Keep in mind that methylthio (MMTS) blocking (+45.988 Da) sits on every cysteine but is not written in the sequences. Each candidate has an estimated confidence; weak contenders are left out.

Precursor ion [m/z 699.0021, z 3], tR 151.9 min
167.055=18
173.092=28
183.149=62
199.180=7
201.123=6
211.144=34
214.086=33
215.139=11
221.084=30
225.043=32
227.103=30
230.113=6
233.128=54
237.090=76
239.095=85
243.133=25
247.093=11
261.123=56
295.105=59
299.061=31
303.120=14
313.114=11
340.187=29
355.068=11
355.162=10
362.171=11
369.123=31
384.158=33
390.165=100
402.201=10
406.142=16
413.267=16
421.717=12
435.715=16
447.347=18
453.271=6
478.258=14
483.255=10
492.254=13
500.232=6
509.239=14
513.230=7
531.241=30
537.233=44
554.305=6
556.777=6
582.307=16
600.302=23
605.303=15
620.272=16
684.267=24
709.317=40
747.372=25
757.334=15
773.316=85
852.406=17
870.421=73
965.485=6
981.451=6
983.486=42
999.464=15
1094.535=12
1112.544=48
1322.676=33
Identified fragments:
  237.090 y2 +M(ox)A
  384.158 y3 +F
  773.316 y6 +PYE
  402.201 b4
  531.241 b5 +E
  757.334 b7 +PE
  870.421 b8 +L
  435.715 b8(2+)
  492.254 b9(2+) +L
  1112.544 b10 +E
  556.777 b10(2+)
  605.303 b11(2+) +P
  1322.676 b12 +I
  173.092 y2-CH4SO
  709.317 y6-CH4SO
  513.230 b5-H2O
  852.406 b8-H2O
  965.485 b9-H2O
  483.255 b9-H2O(2+)
  1094.535 b10-H2O
  340.187 internal-PEL
  390.165 internal-PYE
  453.271 internal-PELL
  537.233 internal-PYEF
  600.302 internal-PIPYE
  684.267 internal-PYEFM(ox)
  747.372 internal-PIPYEF
Top candidate: TN(deam)GKEPELLEPIPYEFM(ox)A (high)
Elemental formula: C95H143N19O32S; Theoretical neutral mass: 2093.9867 Da; Error: -1.1 ppm; Explained intensity: 48%; Bond coverage: 10 of 17; Order not shown by the fragments: T1-K4, P6-E7, P13-E15, M17-A18

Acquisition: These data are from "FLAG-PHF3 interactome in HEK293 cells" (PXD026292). organism=Homo sapiens. Experimental condition: strain: HEK293T; material: cells (anti-FLAG immunoprecipitate); time: 48 h after transfection. The peptides come from proteins digested with trypsin. Note that the data were acquired on Q Exactive with HCD fragmentation.